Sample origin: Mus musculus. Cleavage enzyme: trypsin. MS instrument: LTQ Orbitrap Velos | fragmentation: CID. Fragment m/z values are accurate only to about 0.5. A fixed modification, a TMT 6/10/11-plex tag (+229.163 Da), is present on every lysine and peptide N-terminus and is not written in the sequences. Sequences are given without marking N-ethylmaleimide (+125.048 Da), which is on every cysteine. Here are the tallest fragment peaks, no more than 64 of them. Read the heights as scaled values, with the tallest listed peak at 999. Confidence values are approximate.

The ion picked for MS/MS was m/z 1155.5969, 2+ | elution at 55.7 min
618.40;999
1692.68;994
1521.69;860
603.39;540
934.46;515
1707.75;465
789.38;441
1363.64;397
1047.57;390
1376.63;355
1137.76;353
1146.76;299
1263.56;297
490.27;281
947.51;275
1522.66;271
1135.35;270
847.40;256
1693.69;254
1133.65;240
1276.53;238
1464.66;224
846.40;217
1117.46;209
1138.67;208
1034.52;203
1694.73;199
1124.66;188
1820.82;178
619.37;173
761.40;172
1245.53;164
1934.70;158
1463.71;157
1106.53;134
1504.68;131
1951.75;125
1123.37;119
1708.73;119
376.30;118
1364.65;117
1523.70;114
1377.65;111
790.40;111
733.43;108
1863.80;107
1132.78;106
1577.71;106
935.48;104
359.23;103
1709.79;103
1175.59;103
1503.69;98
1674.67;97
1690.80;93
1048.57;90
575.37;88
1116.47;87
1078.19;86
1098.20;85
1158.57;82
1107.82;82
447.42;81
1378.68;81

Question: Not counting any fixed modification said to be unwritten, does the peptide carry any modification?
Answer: No.

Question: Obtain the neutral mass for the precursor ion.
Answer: Neutral mass = 2 × (m/z − 1.00728) = 2309.179 Da.

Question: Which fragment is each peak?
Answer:
ion	m/z
y1	376.30
y4	618.40
y5	733.43
y6	847.40
y7	934.46
y8	1047.57
y9	1175.59
y10	1276.53
y11	1363.64
y12	1464.66
y13	1521.69
y14	1707.75
y15	1820.82
b2	490.27
b3	603.39
b4	789.38
b5	846.40
b6	947.51
b7	1034.52
b9	1263.56
b10	1376.63
b11	1463.71
b12	1577.71
b13	1692.68
b15	1863.80
y9-NH3	1158.57
y13-H2O	1503.69
y13-NH3	1504.68
y14-NH3	1690.80
b8-H2O	1117.46
b9-H2O	1245.53
b13-H2O	1674.67
a3	575.37
b1 or y1-NH3	359.23
a4 or y13(2+)	761.40
precursor-H2O(2+)	1146.76
y4 iso1	619.37
b4 iso1	790.40
y7 iso1	935.48
y8 iso1	1048.57
y11 iso1	1364.65
b10 iso1	1377.65
y13 iso1	1522.66
b13 iso1	1693.69
y14 iso1	1708.73

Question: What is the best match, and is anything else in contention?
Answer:
- EMLWGTSTQLSNDGNAK, probability 99%

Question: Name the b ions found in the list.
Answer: b2, b3, b4, b5, b6, b7, b9, b10, b11, b12, b13 and b15.